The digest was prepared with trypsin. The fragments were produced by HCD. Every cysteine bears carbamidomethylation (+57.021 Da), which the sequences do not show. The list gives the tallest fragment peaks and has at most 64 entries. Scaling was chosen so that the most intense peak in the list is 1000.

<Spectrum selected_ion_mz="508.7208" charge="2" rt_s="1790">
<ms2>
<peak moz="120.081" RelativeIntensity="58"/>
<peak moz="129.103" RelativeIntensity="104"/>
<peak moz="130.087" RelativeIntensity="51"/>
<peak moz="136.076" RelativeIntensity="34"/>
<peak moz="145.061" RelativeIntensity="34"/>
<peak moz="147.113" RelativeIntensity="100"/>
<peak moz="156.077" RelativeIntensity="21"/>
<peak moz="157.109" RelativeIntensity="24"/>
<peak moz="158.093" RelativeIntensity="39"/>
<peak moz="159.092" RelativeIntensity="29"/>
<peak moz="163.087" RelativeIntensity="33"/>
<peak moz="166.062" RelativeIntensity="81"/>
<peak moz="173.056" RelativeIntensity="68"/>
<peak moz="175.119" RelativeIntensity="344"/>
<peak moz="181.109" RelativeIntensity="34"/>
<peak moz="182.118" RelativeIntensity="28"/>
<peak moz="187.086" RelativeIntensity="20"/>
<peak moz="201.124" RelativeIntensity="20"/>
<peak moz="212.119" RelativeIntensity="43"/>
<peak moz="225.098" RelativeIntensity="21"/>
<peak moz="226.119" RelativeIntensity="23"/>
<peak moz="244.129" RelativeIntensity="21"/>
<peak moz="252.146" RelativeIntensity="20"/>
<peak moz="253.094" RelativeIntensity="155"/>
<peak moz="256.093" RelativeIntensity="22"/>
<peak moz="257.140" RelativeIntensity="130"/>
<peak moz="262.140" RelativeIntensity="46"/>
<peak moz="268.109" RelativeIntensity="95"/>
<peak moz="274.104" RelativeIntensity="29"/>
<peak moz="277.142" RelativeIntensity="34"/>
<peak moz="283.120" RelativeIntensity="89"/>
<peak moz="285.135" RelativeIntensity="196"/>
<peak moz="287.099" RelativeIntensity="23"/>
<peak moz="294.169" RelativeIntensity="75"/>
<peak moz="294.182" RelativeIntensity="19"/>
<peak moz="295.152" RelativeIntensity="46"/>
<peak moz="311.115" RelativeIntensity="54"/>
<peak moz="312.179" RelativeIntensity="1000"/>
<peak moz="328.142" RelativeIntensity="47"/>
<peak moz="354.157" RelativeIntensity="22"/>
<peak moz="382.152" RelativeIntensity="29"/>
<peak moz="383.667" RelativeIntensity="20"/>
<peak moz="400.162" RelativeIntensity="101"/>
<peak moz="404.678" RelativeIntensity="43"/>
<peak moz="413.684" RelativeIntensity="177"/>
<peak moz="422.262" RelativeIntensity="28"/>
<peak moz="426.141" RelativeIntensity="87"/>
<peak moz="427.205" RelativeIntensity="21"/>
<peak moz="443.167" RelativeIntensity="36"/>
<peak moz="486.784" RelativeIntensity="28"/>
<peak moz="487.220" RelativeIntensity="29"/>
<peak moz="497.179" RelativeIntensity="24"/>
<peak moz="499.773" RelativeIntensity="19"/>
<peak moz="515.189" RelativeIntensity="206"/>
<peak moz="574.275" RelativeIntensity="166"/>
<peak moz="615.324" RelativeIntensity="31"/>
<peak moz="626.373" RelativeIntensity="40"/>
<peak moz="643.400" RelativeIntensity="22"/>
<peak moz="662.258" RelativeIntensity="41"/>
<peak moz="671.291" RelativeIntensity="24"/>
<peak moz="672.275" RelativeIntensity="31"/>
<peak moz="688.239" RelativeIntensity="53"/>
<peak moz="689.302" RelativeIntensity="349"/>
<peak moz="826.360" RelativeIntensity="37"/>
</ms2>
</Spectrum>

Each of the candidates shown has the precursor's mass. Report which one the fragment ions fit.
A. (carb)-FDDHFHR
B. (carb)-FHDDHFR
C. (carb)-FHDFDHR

Answer C: (carb)-FHDFDHR.

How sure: firm
Assignments:
m/z 120.081: imm F
m/z 157.109: y1-H2O
m/z 158.093: y1-NH3
m/z 163.087: a1
m/z 175.119: y1
m/z 225.098: internal HD-CO
m/z 253.094: internal HD
m/z 294.169: y2-H2O
m/z 295.152: y2-NH3
m/z 312.179: y2
m/z 328.142: b2
m/z 400.162: internal HDF
m/z 404.678: y6-H2O++
m/z 413.684: y6++
m/z 427.205: y3
m/z 443.167: b3
m/z 515.189: internal HDFD
m/z 574.275: y4
m/z 671.291: y5-H2O
m/z 672.275: y5-NH3
m/z 689.302: y5
m/z 826.360: y6